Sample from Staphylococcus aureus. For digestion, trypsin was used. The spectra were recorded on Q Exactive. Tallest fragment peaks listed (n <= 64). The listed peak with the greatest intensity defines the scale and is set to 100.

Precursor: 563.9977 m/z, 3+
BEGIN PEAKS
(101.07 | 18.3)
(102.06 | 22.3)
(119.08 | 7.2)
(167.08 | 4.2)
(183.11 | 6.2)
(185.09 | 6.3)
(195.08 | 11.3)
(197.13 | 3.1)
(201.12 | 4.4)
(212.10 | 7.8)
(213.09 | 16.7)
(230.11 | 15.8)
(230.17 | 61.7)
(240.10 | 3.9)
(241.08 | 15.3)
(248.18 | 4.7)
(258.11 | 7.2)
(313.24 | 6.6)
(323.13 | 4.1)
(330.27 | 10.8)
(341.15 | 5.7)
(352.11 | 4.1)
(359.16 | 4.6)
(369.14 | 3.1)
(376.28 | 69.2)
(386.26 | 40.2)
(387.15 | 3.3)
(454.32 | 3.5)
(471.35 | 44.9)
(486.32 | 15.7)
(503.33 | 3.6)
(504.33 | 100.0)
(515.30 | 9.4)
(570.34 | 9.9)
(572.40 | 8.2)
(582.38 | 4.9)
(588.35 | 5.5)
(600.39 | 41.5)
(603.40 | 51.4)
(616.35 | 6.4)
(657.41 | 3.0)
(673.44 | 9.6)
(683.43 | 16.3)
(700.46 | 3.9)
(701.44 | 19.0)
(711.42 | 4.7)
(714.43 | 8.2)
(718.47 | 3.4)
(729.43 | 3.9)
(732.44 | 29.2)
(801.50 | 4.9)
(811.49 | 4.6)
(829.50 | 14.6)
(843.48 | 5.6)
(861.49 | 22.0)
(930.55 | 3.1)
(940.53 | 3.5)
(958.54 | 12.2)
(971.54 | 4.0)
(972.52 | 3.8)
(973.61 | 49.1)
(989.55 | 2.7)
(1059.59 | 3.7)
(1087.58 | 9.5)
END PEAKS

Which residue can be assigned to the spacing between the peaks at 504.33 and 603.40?
Peak-to-peak difference 99.07; matches valine (V), residue mass 99.07.

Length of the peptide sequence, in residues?
Residue count: 10.

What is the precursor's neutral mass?
1688.971 Da = 3 × (m/z − 1.00728).

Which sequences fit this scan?
  LK(+229.16)ETQEEVQK(+229.16) (confidence 99%)

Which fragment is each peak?
376.28 y1
504.33 y2
603.40 y3
732.44 y4
861.49 y5
989.55 y6
471.35 b2
600.39 b3
701.44 b4
829.50 b5
958.54 b6
1087.58 b7
486.32 y2-18
714.43 y4-18
843.48 y5-18
971.54 y6-18
972.52 y6-17
454.32 b2-17
582.38 b3-18
683.43 b4-18
811.49 b5-18
940.53 b6-18
572.40 a3
673.44 a4
801.50 a5
930.55 a6
1059.59 a7
212.10 internal TQ-18
230.11 internal TQ
240.10 internal QE-18
258.11 internal QE
341.15 internal ETQ-18
359.16 internal ETQ
369.14 internal QEE-18
387.15 internal QEE
570.34 internal K(+229.16)ET-18
588.35 internal K(+229.16)ET
101.07 imm. Q
102.06 imm. E
230.17 cleaved tag

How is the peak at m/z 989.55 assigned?
For m/z 989.55, the assignment is y6: the last 6 residues (QEEVQK), charge 1+.

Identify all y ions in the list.
y1, y2, y3, y4, y5 and y6.

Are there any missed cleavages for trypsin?
Missed cleavage count: 1; located after K2.

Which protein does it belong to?
ATP synthase subunit b (atpF, Q99SF1), residues 79 to 88.